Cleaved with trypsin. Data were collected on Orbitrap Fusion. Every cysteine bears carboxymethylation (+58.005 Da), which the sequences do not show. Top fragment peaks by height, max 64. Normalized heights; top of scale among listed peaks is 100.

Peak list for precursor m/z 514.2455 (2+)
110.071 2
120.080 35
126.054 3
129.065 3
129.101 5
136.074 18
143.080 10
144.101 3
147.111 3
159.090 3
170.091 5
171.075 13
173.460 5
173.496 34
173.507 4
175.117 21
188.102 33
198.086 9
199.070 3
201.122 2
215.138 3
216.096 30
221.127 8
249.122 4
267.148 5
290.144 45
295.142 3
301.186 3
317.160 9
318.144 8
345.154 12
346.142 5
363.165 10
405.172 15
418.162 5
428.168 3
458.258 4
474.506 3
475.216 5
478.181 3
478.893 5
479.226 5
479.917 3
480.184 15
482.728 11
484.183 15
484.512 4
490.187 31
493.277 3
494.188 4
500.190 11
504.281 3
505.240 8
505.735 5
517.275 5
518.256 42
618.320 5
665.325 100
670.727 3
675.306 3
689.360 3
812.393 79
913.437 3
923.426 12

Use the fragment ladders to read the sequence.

Converting the precursor at m/z 514.2455 (2+) to neutral mass gives 1026.476 Da.

y series, read from the C-terminus, starting from water plus a proton (19.018):
y1 175.117: +156.099 = R
y2 290.144: +115.027 = D
y3 405.172: +115.028 = D
y4 518.256: +113.084 = L/I
y5 665.325: +147.069 = F
y6 812.393: +147.068 = F
y7 913.437: +101.044 = T
Whole peptide (MH+) minus the last y ion: 114.05 = N

b series, read from the N-terminus, beginning at a proton (1.007):
b2 216.096: +215.089 = a gap, perhaps N + T, or Q + S
b3 363.165: +147.069 = F

The sequence assigned to this spectrum is NTFFLDDR, and its computed mass is 1026.477 Da. Telling L from I takes more than these masses.

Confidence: 99%
Fragment ions: 175.117 -> y1; 290.144 -> y2; 405.172 -> y3; 518.256 -> y4; 665.325 -> y5; 812.393 -> y6; 913.437 -> y7; 216.096 -> b2; 363.165 -> b3; 198.086 -> b2-H2O; 199.070 -> b2-NH3; 345.154 -> b3-H2O; 346.142 -> b3-NH3; 188.102 -> a2; 505.240 -> parent-H2O^2; 505.735 -> parent-NH3^2; 221.127 -> internal TF-CO; 249.122 -> internal TF; 267.148 -> internal FF-CO; 295.142 -> internal FF; 120.080 -> immonium F